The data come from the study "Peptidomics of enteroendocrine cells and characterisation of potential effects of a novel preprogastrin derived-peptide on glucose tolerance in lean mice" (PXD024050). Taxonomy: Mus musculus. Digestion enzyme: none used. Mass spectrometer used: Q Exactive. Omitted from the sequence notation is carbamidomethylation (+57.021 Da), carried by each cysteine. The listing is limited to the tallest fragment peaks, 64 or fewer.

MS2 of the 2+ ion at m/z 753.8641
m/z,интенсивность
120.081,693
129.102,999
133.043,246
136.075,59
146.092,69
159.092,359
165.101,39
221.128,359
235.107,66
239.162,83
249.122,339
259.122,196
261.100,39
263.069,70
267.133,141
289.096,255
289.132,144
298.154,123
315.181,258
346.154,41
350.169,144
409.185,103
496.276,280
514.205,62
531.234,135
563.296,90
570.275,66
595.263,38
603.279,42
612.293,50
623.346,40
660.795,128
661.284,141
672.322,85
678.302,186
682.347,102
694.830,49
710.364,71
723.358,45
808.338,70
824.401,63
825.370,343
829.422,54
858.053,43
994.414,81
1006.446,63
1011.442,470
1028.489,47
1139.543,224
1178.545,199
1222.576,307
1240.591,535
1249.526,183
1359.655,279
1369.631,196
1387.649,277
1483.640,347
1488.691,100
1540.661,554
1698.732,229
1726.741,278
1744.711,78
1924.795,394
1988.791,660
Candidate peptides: {"AGCKNFFWKTFT": "very strong"}
Elemental formula: C72H99N17O17S; Precursor mass error: +0.7 ppm; Explained intensity: 50%; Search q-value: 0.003; Source protein: Somatostatin (Sst, P60041); Position in protein: 103-114; Organism: Mus musculus
Peak labels:
immonium F 120.08
immonium C(cam) 133.04
immonium W 159.09
y2-H2O+ 249.12
a3+ 261.10
y2+ 267.13
b3+ 289.10
internal CK 289.13
internal WK 315.18
internal GCK 346.15
y3-H2O+ 350.17
internal NFF 409.19
y4+ 496.28
b5-NH3+ 514.21
b5+ 531.23
internal FWKT 563.30
b9++ 570.28
internal NFFW 595.26
b6+ 678.30
b7-NH3+ 808.34
b7+ 825.37
y6+ 829.42
b8-NH3+ 994.41
b8+ 1011.44
b9+ 1139.54
b10-H2O+ 1222.58
b10+ 1240.59
a11+ 1359.66
b11+ 1387.65